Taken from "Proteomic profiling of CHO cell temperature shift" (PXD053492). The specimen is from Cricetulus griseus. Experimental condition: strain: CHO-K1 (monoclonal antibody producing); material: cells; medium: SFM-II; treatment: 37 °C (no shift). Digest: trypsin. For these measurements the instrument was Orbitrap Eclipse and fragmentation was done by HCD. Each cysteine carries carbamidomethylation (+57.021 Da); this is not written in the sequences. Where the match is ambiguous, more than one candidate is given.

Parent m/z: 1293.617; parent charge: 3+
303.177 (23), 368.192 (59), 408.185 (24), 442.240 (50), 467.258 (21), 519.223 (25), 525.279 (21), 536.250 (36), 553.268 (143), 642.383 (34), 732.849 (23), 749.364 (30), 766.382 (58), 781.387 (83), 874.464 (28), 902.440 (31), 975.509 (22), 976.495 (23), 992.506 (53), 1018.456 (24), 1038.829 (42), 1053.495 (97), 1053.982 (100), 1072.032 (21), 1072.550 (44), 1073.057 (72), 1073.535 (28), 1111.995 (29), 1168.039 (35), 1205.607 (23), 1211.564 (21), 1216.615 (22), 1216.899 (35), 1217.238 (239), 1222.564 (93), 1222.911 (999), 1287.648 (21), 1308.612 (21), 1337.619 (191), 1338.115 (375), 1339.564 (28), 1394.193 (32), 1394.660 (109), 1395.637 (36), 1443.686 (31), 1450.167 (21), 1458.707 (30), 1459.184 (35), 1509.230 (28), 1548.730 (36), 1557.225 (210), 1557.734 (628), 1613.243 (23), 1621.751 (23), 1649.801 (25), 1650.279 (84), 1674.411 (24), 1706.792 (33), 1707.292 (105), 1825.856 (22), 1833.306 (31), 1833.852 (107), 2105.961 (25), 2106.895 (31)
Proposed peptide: NVPGVNGQPTQLPNEIDAACPLERPEWDFTTEAGR, good
Formula: C167H256N48O57S
Precursor neutral mass: 3877.829 Da
Annotated peaks: 303.177 (y3); 368.192 (b4); 467.258 (b5); 732.849 (y12(2+)); 749.364 (b8-NH3); 766.382 (b8); 781.387 (y7); 902.440 (y15(2+)); 1053.495 (y18(2+)); 1205.607 (b12); 1337.619 (y23(2+)); 1338.115 (y23(2+)+i); 1548.730 (y27-NH3(2+)); 1557.225 (y27(2+)); 1557.734 (y27(2+)+i); 1649.801 (y29(2+)); 1706.792 (y14); 2105.961 (y18)